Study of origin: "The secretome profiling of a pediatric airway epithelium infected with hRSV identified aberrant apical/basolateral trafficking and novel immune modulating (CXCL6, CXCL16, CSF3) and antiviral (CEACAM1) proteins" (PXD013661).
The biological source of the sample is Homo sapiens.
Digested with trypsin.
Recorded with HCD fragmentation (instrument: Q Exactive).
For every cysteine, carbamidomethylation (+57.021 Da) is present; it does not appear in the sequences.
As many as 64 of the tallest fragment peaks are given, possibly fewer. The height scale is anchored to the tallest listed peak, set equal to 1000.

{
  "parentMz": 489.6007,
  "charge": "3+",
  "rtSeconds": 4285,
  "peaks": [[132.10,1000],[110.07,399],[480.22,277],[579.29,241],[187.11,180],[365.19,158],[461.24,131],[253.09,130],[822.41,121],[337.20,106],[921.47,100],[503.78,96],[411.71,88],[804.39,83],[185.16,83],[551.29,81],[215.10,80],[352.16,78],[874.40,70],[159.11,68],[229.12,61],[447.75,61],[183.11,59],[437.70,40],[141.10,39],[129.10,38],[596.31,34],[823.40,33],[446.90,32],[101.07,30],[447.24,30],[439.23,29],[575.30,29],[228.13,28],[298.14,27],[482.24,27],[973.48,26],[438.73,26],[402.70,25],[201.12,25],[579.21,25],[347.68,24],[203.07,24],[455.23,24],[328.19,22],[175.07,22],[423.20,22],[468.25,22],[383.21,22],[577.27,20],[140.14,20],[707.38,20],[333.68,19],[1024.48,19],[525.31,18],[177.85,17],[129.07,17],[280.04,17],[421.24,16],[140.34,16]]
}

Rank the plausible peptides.
GAVHDVKDVLDSVL
ID confidence: very high, 99%

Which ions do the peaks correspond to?
- a2, 101.07
- immonium H, 110.07
- b2, 129.07
- y1, 132.10
- int SV-CO, 159.11
- int DS-CO, 175.07
- int SV, 187.11
- int LD-CO, 201.12
- int DS, 203.07
- int DV, 215.10
- b3, 228.13
- int LD, 229.12
- int HD, 253.09
- int DVL, 328.19
- a4, 337.20
- int VHD, 352.16
- b4, 365.19
- b8-H2O²⁺, 402.70
- b8²⁺, 411.71
- int AVHD, 423.20
- b9²⁺, 461.24
- b5, 480.22
- a6, 551.29
- b11²⁺, 575.30
- b6, 579.29
- b7, 707.38
- b8-H2O, 804.39
- b8, 822.41
- b9, 921.47

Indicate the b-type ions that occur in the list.
b2, b3, b4, b5, b6, b7, b8, b9 and b11.

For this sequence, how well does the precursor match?
The m/z should be 489.5998 in theory, so the error is +1.8 ppm.

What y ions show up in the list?
y1.

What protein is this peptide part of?
Dermcidin (DCD, P81605), residues 97 to 110.